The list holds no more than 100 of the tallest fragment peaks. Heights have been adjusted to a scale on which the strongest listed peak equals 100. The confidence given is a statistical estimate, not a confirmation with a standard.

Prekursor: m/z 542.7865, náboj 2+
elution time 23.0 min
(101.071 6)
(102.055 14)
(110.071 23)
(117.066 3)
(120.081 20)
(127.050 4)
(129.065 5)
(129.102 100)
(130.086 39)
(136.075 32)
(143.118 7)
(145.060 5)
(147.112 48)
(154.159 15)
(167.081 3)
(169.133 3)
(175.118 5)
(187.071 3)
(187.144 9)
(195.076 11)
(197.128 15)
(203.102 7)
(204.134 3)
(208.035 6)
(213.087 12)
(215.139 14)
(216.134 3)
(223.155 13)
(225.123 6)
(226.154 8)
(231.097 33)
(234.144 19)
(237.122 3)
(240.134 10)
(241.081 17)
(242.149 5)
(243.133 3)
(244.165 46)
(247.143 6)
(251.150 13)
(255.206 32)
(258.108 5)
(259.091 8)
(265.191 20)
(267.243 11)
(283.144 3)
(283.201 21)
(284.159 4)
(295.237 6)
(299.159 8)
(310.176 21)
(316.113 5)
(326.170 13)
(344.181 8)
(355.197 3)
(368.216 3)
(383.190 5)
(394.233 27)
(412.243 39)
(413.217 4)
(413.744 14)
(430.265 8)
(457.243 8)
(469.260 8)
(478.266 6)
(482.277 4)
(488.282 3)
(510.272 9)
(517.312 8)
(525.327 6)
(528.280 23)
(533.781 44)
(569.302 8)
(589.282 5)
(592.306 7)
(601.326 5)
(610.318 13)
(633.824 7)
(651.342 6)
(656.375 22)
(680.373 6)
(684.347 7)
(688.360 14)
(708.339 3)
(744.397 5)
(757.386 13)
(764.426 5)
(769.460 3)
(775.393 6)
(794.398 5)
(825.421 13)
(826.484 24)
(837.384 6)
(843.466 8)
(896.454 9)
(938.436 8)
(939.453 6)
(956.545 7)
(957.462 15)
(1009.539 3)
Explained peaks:
147.112 y1
310.176 y2
457.243 y3
528.280 y4
656.375 y5
769.460 y6
826.484 y7
413.744 y7++
478.266 y8++
259.091 b2
316.113 b3
775.393 b7
129.102 y1-H2O
130.086 y1-NH3
510.272 y4-H2O
469.260 y8-H2O++
241.081 b2-H2O
610.318 b6-H2O
757.386 b7-H2O
102.055 a1
231.097 a2
533.781 parent-H2O++
120.081 immonium F
136.075 immonium Y
Top candidate: EEGLKAFYK, 99%
Formula: C51H77N11O15 | Mass error: -1.5 ppm | Share of listed intensity explained: 43% | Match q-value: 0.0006 | Taxon: Homo sapiens | Residues the ladder does not order: none
Further peaks fit a co-eluting peptide: GSLTEGALAHSGNPVSK, 3+, precursor 542.28. Ions: b2 145.060, y2 234.144, y4 430.265, y6 601.326, y7 688.360, y8 825.421, y9 896.454, y10 1009.539

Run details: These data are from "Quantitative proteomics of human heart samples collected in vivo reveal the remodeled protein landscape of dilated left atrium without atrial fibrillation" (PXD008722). In terms of species, the sample is from Homo sapiens. Conditions of this sample: material: right atrium biopsy; clinical group: mitral valve regurgitation; fraction: 8. Protease: trypsin. MS/MS on Q Exactive, fragmentation by HCD.